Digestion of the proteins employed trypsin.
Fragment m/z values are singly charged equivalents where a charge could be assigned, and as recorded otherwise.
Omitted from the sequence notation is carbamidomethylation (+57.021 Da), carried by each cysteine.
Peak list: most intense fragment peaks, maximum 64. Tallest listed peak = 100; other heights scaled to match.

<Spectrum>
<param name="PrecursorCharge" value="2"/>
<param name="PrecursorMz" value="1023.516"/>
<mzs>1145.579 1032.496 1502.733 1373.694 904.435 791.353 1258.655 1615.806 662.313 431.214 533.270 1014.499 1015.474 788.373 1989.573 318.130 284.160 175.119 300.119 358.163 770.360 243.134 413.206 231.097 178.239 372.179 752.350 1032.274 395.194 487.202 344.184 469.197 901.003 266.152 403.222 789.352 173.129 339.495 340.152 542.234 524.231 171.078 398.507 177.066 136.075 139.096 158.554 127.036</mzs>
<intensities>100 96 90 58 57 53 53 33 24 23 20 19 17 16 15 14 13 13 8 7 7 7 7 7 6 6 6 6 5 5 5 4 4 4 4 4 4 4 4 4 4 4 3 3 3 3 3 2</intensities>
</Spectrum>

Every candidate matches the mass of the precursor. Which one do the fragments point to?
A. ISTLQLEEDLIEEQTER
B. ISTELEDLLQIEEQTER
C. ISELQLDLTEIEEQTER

B, sequence ISTELEDLLQIEEQTER. Matched b and y ions by option: 6 for A, 13 for B and 5 for C.

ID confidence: 99%
Assigned peaks:
  175.119 y1+
  533.270 y4+
  662.313 y5+
  791.353 y6+
  904.435 y7+
  1032.496 y8+
  1145.579 y9+
  1258.655 y10+
  1373.694 y11+
  1502.733 y12+
  1615.806 y13+
  431.214 b4+
  788.373 b7+
  1015.474 y8-NH3+
  284.160 b3-H2O+
  413.206 b4-H2O+
  770.360 b7-H2O+
  173.129 a2+
  403.222 a4+
  1014.499 prec-H2O++
  231.097 int. TE
  243.134 int. EL
  300.119 int. STE-H2O
  318.130 int. STE
  340.152 int. LED-H2O
  344.184 int. TEL
  358.163 int. LED
  372.179 int. ELE
  487.202 int. ELED